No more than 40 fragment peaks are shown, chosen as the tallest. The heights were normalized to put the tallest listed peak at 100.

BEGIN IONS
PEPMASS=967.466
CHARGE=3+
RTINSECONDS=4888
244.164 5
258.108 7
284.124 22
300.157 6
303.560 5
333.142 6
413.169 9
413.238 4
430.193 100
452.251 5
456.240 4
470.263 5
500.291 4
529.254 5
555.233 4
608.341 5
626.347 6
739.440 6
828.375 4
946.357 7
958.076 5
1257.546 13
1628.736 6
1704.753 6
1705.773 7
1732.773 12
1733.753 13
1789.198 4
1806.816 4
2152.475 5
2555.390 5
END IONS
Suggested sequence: EVALGVGIPEDAIFTMPDRGEC(pam)VPGEQ (0.90)
Mods: propionamide on C22
Share of listed intensity explained: 70%
Bond coverage: 9 of 26
Measured neutral mass: 2899.376 Da
Termini: one end was not made by the enzyme
Order not shown by the fragments: E1-A3, V6-G7, P9-M16, P17-C22, G25-Q27
Peak labels:
258.108: y2-H2O
284.124: PGE internal
300.157: b3
333.142: y3
413.169: y4-NH3
413.238: b4
430.193: y4
452.251: b5-H2O
470.263: b5
529.254: y5
608.341: b7-H2O
626.347: b7
739.440: b8
1257.546: y11
1732.773: y15-NH3

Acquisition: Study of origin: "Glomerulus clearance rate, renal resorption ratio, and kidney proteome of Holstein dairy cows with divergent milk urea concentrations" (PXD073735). Species: Bos taurus. Conditions of this sample: strain: German Holstein; material: kidney cortex and medulla; medium: total mixed ration, 15% crude protein. Digested with trypsin. Spectrometer: Q Exactive HF.